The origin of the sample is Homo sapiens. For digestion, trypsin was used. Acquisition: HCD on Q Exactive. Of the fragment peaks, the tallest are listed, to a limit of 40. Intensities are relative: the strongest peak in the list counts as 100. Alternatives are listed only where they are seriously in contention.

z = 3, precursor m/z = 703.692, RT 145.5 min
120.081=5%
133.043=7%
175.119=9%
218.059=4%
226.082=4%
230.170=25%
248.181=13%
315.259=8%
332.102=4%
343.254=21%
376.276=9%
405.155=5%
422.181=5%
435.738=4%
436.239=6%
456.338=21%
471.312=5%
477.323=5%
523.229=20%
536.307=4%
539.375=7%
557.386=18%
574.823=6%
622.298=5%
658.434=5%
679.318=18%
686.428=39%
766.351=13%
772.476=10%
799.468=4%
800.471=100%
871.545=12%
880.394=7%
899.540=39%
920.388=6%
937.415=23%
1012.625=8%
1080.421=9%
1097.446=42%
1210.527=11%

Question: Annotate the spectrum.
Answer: y_1 = 175.119, y_3 = 422.181, y_4 = 523.229, y_5 = 622.298, y_6 = 679.318, y_7 = 766.351, y_8 = 880.394, y_9 = 937.415, y_10 = 1097.446, y_11 = 1210.527, b_1 = 343.254, b_2 = 456.338, b_3 = 557.386, b_4 = 686.428, b_5 = 800.471, b_6 = 899.540, b_7 = 1012.625, y_3-NH3 = 405.155, y_9-NH3 = 920.388, y_10-NH3 = 1080.421, b_3-H2O = 539.375, a_1 = 315.259, a_4 = 658.434, a_5 = 772.476, a_6 = 871.545, internal C(cam)G = 218.059, internal C(cam)GN = 332.102, Imm-C(cam) = 133.043, intact tag = 230.170

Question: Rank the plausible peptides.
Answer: (tmt)-ILTENVIC(cam)GNSGVTC(cam)SR
Probability: 0.99
Lower-ranked matches: none

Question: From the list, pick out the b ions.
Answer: b1, b2, b3, b4, b5, b6 and b7.

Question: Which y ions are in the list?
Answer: y1, y3, y4, y5, y6, y7, y8, y9, y10 and y11.